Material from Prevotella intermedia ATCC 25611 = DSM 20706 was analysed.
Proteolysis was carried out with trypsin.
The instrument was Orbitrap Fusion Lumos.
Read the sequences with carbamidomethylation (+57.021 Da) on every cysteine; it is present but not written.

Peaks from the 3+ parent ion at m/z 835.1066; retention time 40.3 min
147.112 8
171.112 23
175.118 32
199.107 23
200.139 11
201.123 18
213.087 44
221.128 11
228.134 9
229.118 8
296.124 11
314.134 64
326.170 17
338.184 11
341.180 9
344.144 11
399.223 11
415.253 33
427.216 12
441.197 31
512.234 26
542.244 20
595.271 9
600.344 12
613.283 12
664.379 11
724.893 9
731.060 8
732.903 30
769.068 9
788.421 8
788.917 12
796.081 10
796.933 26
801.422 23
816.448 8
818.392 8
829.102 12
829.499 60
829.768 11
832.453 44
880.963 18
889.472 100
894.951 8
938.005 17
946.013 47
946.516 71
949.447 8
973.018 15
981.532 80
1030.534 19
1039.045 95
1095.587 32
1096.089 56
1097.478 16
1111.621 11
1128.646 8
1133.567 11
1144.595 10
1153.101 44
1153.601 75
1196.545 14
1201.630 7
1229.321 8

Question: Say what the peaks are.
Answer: y1 = 175.118 | y7 = 829.499 | y7(2+) = 415.253 | y10 = 1128.646 | y11(2+) = 600.344 | y12(2+) = 664.379 | y13(2+) = 732.903 | y14(2+) = 796.933 | y15(2+) = 832.453 | y16(2+) = 889.472 | y17(2+) = 946.013 | y18(2+) = 981.532 | y19(2+) = 1039.045 | y20(2+) = 1095.587 | y21(2+) = 1153.101 | y21(3+) = 769.068 | y22(2+) = 1201.630 | y22(3+) = 801.422 | b2 = 199.107 | b3 = 314.134 | b4 = 427.216 | b5 = 542.244 | b6 = 613.283 | y10-NH3 = 1111.621 | y14-NH3(2+) = 788.421 | y16-NH3(2+) = 880.963 | y18-NH3(2+) = 973.018 | y19-NH3(2+) = 1030.534 | y21-NH3(2+) = 1144.595 | b3-H2O = 296.124 | b6-H2O = 595.271 | a2 = 171.112 | a4 = 399.223 | precursor-H2O(3+) = 829.102 | int(IN-CO) = 200.139 | int(DL-CO) = 201.123 | int(PD) = 213.087 | int(IN) = 228.134 | int(DL) = 229.118 | int(PDL) = 326.170 | int(DLD) = 344.144 | int(PDLD) = 441.197 | int(PDLDA) = 512.234 | y14-NH3(2+)+i = 788.917 | y17(2+)+i = 946.516 | y20(2+)+i = 1096.089 | y21(2+)+i = 1153.601

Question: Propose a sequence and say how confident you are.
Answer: TPDLDAINAQHQAALDALNSRLR
Chance of being right: 99%